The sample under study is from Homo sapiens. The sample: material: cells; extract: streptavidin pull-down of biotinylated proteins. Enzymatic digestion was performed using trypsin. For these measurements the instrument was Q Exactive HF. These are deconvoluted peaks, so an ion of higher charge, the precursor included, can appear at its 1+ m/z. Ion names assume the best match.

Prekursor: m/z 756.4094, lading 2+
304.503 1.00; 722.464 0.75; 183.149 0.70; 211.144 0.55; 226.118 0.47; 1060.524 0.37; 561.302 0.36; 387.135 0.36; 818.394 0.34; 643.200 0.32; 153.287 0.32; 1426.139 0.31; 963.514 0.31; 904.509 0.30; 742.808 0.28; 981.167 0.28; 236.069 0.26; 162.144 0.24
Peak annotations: b3 226.12, y8 1060.52, y4 561.30, y6 818.39
Ranking: {"AGPILELEQWIDK": "90%"}
Mods: none
Chemical formula: C70H110N16O21
Calculated mass: 1510.8031 Da
Backbone bonds with an ion: 4 of 12
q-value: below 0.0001
Protein match: Corrinoid adenosyltransferase MMAB (MMAB, Q96EY8)
Residues: 147-159
Stretches of unproven order: A1-P3, E6-L7, E8-Q9, W10-K13